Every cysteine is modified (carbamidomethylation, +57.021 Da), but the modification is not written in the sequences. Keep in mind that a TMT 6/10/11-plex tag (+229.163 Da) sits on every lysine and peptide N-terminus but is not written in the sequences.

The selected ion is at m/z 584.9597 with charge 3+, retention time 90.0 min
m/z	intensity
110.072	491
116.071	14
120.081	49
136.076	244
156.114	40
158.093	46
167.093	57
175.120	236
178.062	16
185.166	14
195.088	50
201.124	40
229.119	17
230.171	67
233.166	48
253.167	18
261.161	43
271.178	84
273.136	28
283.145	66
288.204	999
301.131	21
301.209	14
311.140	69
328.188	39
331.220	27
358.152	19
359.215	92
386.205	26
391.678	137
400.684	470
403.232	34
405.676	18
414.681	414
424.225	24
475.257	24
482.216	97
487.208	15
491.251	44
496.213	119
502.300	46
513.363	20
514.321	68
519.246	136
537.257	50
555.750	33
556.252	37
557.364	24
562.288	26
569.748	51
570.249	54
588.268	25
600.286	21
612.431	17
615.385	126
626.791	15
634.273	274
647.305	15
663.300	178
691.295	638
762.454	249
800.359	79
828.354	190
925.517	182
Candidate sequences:
* ECN(+0.98)GHYFLVDIR (0.99)
Mods: deamidation on N3 | Formula: C75[13C]4H118N19[15N]O23S | Calculated monoisotopic mass: 1751.8504 Da | Precursor mass error: +3.9 ppm | Explained intensity: 83% | Cleavages seen: 11 of 11 | Protein: Rhodanese domain protein (Dhaf_1508, B8FP35) | Taxon: Desulfitobacterium hafniense | Measured neutral mass: 1751.857 Da
Marked peaks:
110.072	491	Imm-H
116.071	14	?
120.081	49	Imm-F
136.076	244	Imm-Y
156.114	40	?
158.093	46	y1-NH3
167.093	57	internal GH-CO
175.120	236	y1
178.062	16	?
185.166	14	?
195.088	50	internal GH
201.124	40	internal DI-CO
229.119	17	internal DI
230.171	67	intact tag
233.166	48	internal FL-CO
253.167	18	?
261.161	43	internal FL
271.178	84	y2-NH3
273.136	28	internal HY-CO
283.145	66	internal YF-CO
288.204	999	y2
301.131	21	internal HY
301.209	14	?
311.140	69	internal YF
328.188	39	internal LVD
331.220	27	a1
358.152	19	internal GHY
359.215	92	b1
386.205	26	y3-NH3
391.678	137	?
400.684	470	?
403.232	34	y3
405.676	18	b5-H2O++
414.681	414	b5++
424.225	24	internal YFL
475.257	24	internal FLVD
482.216	97	?
487.208	15	b6-H2O++
491.251	44	a2
496.213	119	b6++
502.300	46	y4
513.363	20	?
514.321	68	?
519.246	136	b2
537.257	50	?
555.750	33	?
556.252	37	?
557.364	24	?
562.288	26	?
569.748	51	b7++
570.249	54	b7++ isotope
588.268	25	?
600.286	21	?
612.431	17	?
615.385	126	y5
626.791	15	?
634.273	274	b3
647.305	15	?
663.300	178	a4
691.295	638	b4
762.454	249	y6
800.359	79	a5
828.354	190	b5
925.517	182	y7

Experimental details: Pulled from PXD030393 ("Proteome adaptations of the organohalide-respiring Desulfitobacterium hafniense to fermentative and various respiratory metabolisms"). The sample was sourced from Desulfitobacterium hafniense DCB-2. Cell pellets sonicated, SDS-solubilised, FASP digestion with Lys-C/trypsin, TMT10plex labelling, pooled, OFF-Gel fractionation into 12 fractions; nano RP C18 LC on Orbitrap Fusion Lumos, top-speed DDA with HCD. Experimental condition: strain: DCB-2; material: cells; extract: OFF-Gel peptide fraction; fraction: 01. Digestion was done with trypsin. Spectra were recorded on Orbitrap Fusion Lumos using HCD fragmentation.